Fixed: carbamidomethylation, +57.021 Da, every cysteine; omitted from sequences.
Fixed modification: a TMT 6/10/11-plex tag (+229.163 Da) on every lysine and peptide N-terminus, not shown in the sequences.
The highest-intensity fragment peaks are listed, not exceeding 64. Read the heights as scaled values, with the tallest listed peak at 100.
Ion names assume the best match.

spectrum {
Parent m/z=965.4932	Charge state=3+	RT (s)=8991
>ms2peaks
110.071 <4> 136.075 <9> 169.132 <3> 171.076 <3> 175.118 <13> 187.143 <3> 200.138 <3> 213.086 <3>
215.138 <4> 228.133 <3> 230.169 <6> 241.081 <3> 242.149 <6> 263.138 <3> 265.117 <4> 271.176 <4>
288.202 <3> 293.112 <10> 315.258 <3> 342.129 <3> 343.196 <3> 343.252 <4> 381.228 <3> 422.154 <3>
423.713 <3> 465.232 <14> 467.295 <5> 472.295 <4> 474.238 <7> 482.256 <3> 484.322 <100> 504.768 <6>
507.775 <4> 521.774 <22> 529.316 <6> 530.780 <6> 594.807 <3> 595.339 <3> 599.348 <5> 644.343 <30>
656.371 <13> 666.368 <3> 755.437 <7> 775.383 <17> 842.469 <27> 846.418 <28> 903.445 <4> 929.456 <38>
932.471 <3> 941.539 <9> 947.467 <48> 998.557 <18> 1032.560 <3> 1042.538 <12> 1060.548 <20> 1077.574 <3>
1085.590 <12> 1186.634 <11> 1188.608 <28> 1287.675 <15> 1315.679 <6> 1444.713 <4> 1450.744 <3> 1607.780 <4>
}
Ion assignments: 175.12 (y1) | 288.20 (y2) | 484.32 (y4) | 599.35 (y5) | 656.37 (y6) | 755.44 (y7) | 842.47 (y8) | 941.54 (y9) | 998.56 (y10) | 1085.59 (y11) | 1186.63 (y12) | 1315.68 (y13) | 1444.71 (y14) | 1607.78 (y15) | 343.25 (b1) | 472.30 (b2) | 529.32 (b3) | 644.34 (b4) | 775.38 (b5) | 846.42 (b6) | 947.47 (b7) | 1060.55 (b8) | 1188.61 (b9) | 1287.68 (b10) | 1450.74 (b11) | 271.18 (y2-NH3) | 467.30 (y4-NH3) | 929.46 (b7-H2O) | 1042.54 (b8-H2O) | 315.26 (a1) | 1032.56 (a8) | 187.14 (int. TI-CO) | 200.14 (int. QV-CO) | 213.09 (int. DP) | 215.14 (int. TI) | 228.13 (int. QV) | 242.15 (int. IQ) | 263.14 (int. VY) | 265.12 (int. YE-CO) | 293.11 (int. YE) | 343.20 (int. TIQ) | 422.15 (int. YEE) | 136.08 (immonium Y) | 230.17 (whole tag)
Candidate peptides:
  LEGDMATIQVYEETSGVSVGDPVLR: almost certain
Mods: only the fixed ones; Molecular formula: C122[13C]4H205N30[15N]O44S; Calculated mass: 2893.4582 Da; Intensity explained: 85%; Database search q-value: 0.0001; Protein match: V-type proton ATPase catalytic subunit A (ATP6V1A, A0ABI7XGE4); Location: 58-82; Neutral mass: 2893.458 Da

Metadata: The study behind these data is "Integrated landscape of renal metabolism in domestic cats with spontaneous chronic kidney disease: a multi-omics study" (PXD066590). The sample originates from Felis catus. Conditions of this sample: material: kidney cortex. The digestion used trypsin. Analysis was carried out on Orbitrap Fusion Lumos.